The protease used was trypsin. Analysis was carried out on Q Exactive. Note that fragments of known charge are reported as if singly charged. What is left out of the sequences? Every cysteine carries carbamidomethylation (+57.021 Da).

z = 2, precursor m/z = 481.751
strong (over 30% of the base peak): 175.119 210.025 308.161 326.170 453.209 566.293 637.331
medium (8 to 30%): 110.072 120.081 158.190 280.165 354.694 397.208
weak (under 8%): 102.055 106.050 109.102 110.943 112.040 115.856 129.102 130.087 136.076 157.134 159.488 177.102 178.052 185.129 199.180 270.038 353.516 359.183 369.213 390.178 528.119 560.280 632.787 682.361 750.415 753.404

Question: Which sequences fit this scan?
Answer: (pyro)-QTLAIYDR
Match probability: 99%
Competing matches: none

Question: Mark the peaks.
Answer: b1+ = 112.040 | immonium Y = 136.076 | LA-CO internal = 157.134 | y1+ = 175.119 | LA internal = 185.129 | b3-H2O+ = 308.161 | b3+ = 326.170 | a4+ = 369.213 | b4+ = 397.208 | y3+ = 453.209 | y4+ = 566.293 | y5+ = 637.331 | y6+ = 750.415

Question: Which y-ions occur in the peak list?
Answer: y1, y3, y4, y5 and y6.

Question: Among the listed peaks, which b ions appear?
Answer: b1, b3 and b4.

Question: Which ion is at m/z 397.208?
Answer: Peak m/z 397.208 -> b4+: the first 4 residues (QTLA), charge 1+.